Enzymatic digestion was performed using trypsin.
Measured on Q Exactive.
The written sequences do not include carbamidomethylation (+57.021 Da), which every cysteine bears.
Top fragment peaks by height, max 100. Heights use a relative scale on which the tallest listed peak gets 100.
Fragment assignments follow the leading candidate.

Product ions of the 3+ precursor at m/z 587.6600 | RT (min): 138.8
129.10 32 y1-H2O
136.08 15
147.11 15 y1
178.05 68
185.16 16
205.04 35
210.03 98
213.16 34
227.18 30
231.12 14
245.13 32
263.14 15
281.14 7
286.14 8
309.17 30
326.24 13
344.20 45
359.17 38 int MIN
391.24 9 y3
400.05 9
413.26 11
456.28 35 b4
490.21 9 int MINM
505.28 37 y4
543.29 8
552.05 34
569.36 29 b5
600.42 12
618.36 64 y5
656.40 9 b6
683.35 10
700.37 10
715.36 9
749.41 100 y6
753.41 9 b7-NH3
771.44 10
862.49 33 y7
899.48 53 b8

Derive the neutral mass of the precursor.
Neutral mass = 3 × (m/z − 1.00728) = 1759.958 Da.

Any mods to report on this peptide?
No, there is none to report.

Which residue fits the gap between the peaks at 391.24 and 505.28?
gap=114.04; residue=asparagine (N); residue mass=114.04

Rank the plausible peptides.
1. KLDVLSNELMINMLK (prob. 0.99)

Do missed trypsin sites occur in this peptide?
Cleavage was missed after K1, for a total of 1.